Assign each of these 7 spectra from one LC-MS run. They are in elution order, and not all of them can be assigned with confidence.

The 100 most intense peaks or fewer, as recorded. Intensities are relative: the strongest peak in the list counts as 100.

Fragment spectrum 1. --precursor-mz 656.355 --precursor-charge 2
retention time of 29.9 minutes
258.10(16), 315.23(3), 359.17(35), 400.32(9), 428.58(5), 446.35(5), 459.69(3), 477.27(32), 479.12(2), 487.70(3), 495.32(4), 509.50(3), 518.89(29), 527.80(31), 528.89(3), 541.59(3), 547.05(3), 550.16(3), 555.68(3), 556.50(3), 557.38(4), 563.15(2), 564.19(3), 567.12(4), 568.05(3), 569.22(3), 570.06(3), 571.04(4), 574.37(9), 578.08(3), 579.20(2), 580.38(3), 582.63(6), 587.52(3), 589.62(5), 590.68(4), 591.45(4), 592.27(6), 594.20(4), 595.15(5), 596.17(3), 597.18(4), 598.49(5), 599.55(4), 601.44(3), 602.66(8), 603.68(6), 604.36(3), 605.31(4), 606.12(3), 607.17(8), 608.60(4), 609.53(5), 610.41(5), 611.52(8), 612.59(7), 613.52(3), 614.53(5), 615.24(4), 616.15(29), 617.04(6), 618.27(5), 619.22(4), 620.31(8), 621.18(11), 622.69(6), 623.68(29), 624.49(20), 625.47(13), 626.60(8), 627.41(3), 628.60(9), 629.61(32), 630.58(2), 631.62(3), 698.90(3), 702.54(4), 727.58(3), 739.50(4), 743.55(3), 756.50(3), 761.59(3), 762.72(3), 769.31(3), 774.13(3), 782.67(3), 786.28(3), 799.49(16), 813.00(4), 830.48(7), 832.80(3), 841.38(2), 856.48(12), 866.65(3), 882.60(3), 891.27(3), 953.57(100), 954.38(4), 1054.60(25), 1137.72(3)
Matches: {"(fo)-TKTPGPGAQSALR": 0.45, "T(fo)KTPGPGAQSALR": 0.25, "TK(fo)TPGPGAQSALR": 0.20}
Too few site-determining ions to place the modification firmly.
Precursor neutral mass: 1310.695 Da
Labelled peaks (best match): 953.57 y10+ | 359.17 b3+ or y3+ | 477.27 y10++ or b10++ | 527.80 y11++ | 518.89 y11-H2O++ | 1054.60 y11+ | 258.10 b2+ | 799.49 y8+ | 856.48 y9+ | 574.37 y5+ | 400.32 y8++ | 446.35 y4+ | 610.41 b6+ | 495.32 b5-H2O+ | 954.38 y10+ isotope | 557.38 y5-NH3+ | 1137.72 b12+

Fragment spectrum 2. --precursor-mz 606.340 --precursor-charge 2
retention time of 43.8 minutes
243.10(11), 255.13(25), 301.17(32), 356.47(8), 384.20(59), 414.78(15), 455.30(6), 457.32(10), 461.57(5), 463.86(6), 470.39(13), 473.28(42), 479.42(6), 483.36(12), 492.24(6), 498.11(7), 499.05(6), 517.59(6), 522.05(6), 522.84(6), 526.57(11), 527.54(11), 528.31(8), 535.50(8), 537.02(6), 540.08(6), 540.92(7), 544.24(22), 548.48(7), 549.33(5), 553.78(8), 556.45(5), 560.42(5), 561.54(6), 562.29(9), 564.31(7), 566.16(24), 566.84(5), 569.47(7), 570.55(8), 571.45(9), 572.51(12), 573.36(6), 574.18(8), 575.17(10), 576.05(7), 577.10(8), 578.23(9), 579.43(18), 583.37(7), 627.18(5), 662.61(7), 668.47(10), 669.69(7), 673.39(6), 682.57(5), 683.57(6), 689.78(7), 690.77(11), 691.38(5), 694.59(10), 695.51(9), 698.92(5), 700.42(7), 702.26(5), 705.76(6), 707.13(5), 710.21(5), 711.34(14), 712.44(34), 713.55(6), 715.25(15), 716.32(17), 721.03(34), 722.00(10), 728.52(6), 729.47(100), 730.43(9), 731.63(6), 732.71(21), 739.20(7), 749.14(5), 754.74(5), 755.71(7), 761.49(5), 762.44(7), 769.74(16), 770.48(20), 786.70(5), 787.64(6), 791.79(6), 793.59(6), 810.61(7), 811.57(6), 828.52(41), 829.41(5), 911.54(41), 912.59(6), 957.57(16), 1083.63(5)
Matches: {"(fo)-LLEVQGSRPGK": 0.90}
Mods: formylation on the N-terminus
Elemental formula: C52H90N16O17
Precursor neutral mass: 1210.665 Da
Labelled peaks: 729.47 y7+ | 384.20 b3+ | 911.54 b8+ | 828.52 y8+ | 712.44 y7-NH3+ | 301.17 y3+ | 255.13 b2+ | 544.24 y5+ | 957.57 y9+ | 414.78 y8++ | 483.36 b4+ | 668.47 b6+ | 457.32 y4+ | 730.43 y7+ isotope | 455.30 a4+ | 912.59 b8+ isotope | 713.55 y7-NH3+ isotope | 829.41 y8+ isotope

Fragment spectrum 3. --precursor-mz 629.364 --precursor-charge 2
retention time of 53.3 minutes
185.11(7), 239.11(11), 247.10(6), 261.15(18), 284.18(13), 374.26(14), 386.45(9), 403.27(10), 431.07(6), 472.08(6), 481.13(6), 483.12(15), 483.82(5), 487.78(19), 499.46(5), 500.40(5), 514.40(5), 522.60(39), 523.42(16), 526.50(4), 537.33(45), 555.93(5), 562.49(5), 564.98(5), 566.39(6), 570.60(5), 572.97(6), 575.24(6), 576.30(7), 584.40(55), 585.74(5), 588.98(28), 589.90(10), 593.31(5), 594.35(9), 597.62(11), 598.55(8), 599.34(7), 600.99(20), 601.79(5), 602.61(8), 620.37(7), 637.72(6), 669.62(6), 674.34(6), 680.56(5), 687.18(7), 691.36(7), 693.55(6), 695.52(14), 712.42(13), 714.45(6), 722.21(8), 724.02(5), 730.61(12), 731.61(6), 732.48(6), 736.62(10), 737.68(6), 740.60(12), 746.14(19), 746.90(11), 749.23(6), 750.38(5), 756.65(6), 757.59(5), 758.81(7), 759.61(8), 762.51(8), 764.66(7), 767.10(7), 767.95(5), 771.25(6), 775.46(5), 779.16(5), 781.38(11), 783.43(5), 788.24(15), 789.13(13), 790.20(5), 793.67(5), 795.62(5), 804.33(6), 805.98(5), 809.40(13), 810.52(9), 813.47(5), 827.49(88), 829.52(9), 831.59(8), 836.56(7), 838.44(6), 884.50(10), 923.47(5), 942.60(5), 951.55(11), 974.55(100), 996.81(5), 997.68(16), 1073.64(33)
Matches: {"LAVFS(fo)QPIINK": 0.90}
Mods: formylation on S5
Elemental formula: C59H96N14O16
Precursor neutral mass: 1256.713 Da
Labelled peaks: 974.55 y8+ | 827.49 y7+ | 584.40 y5+ | 537.33 y9++ | 1073.64 y9+ | 487.78 y8++ | 261.15 y2+ | 997.68 b9+ | 374.26 y3+ | 712.42 y6+ | 284.18 b3+ | 884.50 b8+ | 403.27 a4+ | 185.11 b2+ | 674.34 b6+ | 566.39 y5-H2O+

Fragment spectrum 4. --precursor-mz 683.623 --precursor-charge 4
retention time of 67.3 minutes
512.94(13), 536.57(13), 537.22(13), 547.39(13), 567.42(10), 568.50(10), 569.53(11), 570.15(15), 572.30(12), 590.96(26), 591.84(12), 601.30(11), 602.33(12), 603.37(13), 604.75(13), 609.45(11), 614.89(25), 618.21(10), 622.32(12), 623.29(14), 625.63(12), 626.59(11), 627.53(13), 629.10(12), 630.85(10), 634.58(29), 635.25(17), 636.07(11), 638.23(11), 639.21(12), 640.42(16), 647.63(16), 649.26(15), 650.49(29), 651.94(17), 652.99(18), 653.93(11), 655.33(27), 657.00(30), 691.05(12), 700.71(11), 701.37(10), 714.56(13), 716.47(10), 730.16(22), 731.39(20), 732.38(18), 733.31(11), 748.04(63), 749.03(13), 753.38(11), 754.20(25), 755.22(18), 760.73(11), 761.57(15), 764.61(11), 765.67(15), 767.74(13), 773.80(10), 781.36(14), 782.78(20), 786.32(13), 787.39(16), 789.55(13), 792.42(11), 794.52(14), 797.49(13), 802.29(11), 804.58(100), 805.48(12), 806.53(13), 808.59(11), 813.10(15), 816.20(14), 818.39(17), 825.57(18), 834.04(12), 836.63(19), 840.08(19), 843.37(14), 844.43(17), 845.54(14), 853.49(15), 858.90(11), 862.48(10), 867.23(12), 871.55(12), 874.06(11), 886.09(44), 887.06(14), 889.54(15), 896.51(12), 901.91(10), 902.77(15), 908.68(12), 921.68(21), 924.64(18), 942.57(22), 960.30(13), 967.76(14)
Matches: {"LRDKADLLVNEINLYASTETPNLK selected as M+1": 0.99}
Mods: none
Elemental formula: C120H200N32O40
Precursor neutral mass: 2730.463 Da (M+1 peak)
Labelled peaks: 804.58 b14++ | 748.04 b13++ | 886.09 b15++ | 889.54 y8+ | 572.30 y5+ | 802.29 y7+ | 701.37 y6+

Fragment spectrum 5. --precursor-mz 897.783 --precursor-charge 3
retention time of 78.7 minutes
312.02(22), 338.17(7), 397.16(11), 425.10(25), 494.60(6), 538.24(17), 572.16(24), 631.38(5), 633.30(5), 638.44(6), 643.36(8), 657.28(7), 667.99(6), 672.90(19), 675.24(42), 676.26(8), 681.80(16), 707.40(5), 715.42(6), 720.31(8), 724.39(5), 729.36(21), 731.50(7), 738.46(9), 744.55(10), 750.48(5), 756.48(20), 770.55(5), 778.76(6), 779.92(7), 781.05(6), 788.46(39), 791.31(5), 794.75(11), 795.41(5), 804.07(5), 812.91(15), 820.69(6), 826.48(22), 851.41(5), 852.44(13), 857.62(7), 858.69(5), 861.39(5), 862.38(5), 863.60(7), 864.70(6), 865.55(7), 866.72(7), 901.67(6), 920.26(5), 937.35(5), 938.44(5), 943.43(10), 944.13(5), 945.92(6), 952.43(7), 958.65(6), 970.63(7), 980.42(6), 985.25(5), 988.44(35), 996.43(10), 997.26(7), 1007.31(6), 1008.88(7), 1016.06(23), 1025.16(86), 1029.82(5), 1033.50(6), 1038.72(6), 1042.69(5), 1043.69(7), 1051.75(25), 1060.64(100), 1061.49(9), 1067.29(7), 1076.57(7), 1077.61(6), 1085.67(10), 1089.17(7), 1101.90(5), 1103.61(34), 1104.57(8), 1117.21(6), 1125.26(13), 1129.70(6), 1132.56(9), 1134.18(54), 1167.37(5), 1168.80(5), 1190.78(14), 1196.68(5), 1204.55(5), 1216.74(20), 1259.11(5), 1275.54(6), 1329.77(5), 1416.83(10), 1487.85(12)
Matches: {"C(pyrocam)APLFAGTEHHASLIDSLLHTVYR": 0.70}
Precursor neutral mass: 2690.327 Da
Labelled peaks: 1060.64 y19++ | 1025.16 y18++ | 1134.18 y20++ | 675.24 y5+ | 788.46 y6+ | 988.44 y8+ | 1103.61 y9+ | 1051.75 y19-H2O++ | 425.10 b4+ | 572.16 b5+ | 1016.06 y18-H2O++ | 312.02 b3+ | 826.48 y22+++ | 729.36 b14-H2O++ | 756.48 y20+++ | 1216.74 y10+ | 672.90 b13-H2O++ or b19+++ | 538.24 y4+ | 681.80 b13++ | 812.91 y14++ | 1190.78 y21++ | 1125.26 y20-H2O++ | 852.44 b16++ | 1487.85 y13+ | 397.16 a4+ | 794.75 b15++ | 943.43 b18-H2O++ | 996.43 y17++ | 1416.83 y12+ | 744.55 y13++ | 738.46 b14++ | 1104.57 y9+ isotope | 676.26 y5+ isotope | 643.36 b6+ | 657.28 y5-H2O+ | 952.43 b18++ | 1067.29 b10+ | 1275.54 b12+ | 945.92 y16++ | 638.44 b12++ | 1204.55 b11+ | 1259.11 b23++ | 1329.77 y11+

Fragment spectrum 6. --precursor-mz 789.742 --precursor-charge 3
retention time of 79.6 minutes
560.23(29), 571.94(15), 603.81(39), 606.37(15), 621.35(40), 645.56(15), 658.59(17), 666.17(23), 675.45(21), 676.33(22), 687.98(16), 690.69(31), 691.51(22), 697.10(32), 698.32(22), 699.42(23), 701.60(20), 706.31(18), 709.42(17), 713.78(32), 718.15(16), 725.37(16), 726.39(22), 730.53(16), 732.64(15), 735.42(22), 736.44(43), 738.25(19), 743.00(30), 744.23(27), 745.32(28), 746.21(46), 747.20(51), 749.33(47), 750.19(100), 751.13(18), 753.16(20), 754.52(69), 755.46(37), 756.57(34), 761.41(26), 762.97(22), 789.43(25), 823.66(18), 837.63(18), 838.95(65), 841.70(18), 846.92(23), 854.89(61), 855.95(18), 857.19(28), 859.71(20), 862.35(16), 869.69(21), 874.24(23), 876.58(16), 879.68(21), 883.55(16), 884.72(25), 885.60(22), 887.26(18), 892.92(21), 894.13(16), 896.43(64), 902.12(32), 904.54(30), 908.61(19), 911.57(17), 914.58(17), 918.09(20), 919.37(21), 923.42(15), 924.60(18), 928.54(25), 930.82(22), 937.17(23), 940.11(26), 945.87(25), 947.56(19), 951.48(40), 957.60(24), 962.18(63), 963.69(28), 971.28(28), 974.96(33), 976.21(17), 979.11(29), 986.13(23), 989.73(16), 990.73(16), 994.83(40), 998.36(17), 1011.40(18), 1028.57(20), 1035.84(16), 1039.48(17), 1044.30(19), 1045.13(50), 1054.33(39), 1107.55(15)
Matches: {"LFPAVFAQATS(fo)PNVFQFELGR": 0.30, "LFPAVFAQAT(fo)SPNVFQFELGR": 0.05}
Too few site-determining ions to place the modification firmly.
Precursor neutral mass: 2366.204 Da
Labelled peaks (best match): 896.43 y7+ | 747.20 y13++ | 749.33 y6+ | 746.21 b7+ | 736.44 b14++ | 621.35 y5+ | 1054.33 y19++ | 603.81 y10++ | 846.92 y15++ | 675.45 b6+ | 947.56 b17++

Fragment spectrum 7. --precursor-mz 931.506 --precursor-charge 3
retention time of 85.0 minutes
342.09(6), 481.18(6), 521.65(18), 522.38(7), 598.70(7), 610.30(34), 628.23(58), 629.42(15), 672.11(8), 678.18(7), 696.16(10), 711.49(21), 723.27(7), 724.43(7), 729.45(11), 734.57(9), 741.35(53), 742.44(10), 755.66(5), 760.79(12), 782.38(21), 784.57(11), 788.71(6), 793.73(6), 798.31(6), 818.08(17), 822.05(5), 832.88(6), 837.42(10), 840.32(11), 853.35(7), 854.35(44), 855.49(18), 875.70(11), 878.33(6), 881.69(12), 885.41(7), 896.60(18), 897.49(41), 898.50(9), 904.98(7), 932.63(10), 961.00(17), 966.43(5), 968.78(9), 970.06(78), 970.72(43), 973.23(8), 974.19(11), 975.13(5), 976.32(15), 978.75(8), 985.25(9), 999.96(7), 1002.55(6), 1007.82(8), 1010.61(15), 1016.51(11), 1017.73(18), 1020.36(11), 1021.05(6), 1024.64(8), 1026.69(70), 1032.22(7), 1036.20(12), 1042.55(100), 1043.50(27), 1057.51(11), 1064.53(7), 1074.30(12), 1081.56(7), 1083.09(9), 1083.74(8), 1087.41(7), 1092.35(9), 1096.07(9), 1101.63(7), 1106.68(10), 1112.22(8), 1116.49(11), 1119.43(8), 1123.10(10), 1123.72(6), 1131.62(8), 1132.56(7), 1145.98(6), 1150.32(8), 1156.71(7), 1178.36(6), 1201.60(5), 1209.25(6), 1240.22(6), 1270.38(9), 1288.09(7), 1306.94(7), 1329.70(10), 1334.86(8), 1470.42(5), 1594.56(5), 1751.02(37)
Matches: {"(fo)-ELNNEILGPVVQFLGVPYATPPLGAR": 0.40}
Precursor neutral mass: 2791.496 Da
Labelled peaks: 1042.55 y10+ | 970.06 y19++ | 1026.69 y20++ | 628.23 b5+ | 741.35 b6+ or b13++ | 854.35 b7+ | 1751.02 b16+ | 610.30 y6+ | 1043.50 y10+ isotope | 782.38 y8+ | 711.49 y7+ | 1017.73 y20-H2O++ | 855.49 b7+ isotope | 961.00 y19-H2O++ | 629.42 b5+ isotope | 1074.30 y21-H2O++ | 837.42 b7-NH3+ | 1092.35 b20++ | 1083.09 y21++ or b20-H2O++ | 1131.62 b21-H2O++ | 723.27 b6-H2O+ | 481.18 b4-H2O+

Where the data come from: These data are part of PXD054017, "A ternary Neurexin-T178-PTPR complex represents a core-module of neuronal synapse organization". Species listed for the study: Mus musculus and Rattus norvegicus. Conditions of this sample: material: brain membrane fraction; treatment: affinity purification with anti-GBRG2; method: Orbitrap Elite, CID top10. For digestion, trypsin was used. Fragments were measured at unit resolution, so match them within 0.5 m/z.